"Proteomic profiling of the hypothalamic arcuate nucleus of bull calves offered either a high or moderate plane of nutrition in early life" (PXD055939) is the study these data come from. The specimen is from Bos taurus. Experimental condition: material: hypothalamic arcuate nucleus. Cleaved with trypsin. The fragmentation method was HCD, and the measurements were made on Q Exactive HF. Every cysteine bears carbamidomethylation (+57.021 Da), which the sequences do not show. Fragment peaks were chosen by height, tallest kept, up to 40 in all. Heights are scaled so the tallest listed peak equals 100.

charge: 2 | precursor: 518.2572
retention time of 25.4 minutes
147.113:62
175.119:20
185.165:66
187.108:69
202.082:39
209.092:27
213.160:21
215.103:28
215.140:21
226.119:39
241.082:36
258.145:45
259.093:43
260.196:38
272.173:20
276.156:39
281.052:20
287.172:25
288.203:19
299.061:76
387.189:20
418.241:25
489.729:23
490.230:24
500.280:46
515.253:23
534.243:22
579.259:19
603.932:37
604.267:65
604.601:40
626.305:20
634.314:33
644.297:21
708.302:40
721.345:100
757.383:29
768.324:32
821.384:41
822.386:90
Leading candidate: SGGLSTDVGSR - firm
Modifications: none | Molecular formula: C40H70N14O18 | Theoretical neutral mass: 1034.4993 Da | Precursor error: +0.6 ppm | Matched intensity: 16% | Bond coverage: 5 of 10 | Protein: SET binding factor 1 (SBF1, A0A3Q1M4Y7) | Organism: Bos taurus | Neutral mass: 1034.500 Da
Identified fragments:
147.113:62 = none
175.119:20 = y1+
185.165:66 = none
187.108:69 = none
202.082:39 = b3+
209.092:27 = none
213.160:21 = none
215.103:28 = none
215.140:21 = none
226.119:39 = none
241.082:36 = none
258.145:45 = none
259.093:43 = none
260.196:38 = none
272.173:20 = none
276.156:39 = none
281.052:20 = none
287.172:25 = none
288.203:19 = none
299.061:76 = none
387.189:20 = none
418.241:25 = y4+
489.729:23 = none
490.230:24 = none
500.280:46 = none
515.253:23 = y5-H2O+
534.243:22 = none
579.259:19 = none
603.932:37 = none
604.267:65 = none
604.601:40 = none
626.305:20 = none
634.314:33 = y6+
644.297:21 = none
708.302:40 = none
721.345:100 = y7+
757.383:29 = none
768.324:32 = none
821.384:41 = none
822.386:90 = none